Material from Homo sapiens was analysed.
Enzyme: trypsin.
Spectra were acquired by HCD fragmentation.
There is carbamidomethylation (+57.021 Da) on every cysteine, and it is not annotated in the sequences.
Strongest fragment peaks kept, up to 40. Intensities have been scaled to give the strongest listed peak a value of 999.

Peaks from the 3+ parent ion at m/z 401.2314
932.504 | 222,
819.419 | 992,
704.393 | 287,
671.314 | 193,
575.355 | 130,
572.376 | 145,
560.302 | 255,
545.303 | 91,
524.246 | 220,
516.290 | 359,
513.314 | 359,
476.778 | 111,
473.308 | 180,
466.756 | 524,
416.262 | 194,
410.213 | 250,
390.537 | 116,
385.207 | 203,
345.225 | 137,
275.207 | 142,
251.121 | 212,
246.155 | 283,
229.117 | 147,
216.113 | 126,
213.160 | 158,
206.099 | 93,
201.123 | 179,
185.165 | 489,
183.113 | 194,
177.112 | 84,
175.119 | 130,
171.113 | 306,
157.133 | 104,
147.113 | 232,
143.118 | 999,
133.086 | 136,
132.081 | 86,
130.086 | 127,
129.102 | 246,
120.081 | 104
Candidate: GLVLDENSVKK
Reliability: very strong
Next best: none
Mass error: +0.8 ppm
Explained intensity: 61%
Neutral mass: 1200.672 Da
Order not shown by the fragments: G1-L2, N7-V9
Identified fragments:
147.113: y1 +K
275.207: y2 +K
575.355: y5 +NSV
704.393: y6 +E
819.419: y7 +D
410.213: y7++
932.504: y8 +L
466.756: y8++
516.290: y9++ +V
171.113: b2 +GL
129.102: y1-H2O
130.086: y1-NH3
143.118: a2
185.165: LV-CO internal
201.123: LD-CO internal
213.160: LV internal
229.117: LD internal